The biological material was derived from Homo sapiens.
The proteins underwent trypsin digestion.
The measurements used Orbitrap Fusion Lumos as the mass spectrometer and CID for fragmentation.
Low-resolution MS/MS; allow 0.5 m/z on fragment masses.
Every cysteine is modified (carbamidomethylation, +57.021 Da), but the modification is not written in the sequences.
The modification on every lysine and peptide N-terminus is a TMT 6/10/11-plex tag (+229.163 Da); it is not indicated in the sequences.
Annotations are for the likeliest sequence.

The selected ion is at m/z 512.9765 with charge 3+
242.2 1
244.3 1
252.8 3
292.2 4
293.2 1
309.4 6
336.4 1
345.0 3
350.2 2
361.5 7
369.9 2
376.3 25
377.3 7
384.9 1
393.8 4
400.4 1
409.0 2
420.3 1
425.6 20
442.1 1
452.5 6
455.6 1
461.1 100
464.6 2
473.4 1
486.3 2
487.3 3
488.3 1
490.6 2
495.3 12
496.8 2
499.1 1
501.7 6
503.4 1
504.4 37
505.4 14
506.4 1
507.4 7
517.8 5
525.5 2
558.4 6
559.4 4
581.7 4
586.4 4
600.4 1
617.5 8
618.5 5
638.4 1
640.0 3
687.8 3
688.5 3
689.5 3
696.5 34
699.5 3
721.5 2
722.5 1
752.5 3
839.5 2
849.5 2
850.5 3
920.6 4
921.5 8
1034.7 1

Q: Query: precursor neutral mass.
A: 1535.908 Da, which is the difference m/z − 1.00728 multiplied by 3.

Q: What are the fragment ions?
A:
- y1, 376.3
- y2, 504.4
- y2++, 252.8
- y3, 617.5
- y3++, 309.4
- y4, 688.5
- y5++, 409.0
- b4, 558.4
- b5, 721.5
- b5++, 361.5
- b6, 849.5
- b6++, 425.6
- b7, 920.6
- b7++, 461.1
- y2-NH3, 487.3
- y1 isotope, 377.3
- y2-NH3 isotope, 488.3
- y2 isotope, 505.4

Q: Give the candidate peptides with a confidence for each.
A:
  ASAVYQALQK | very high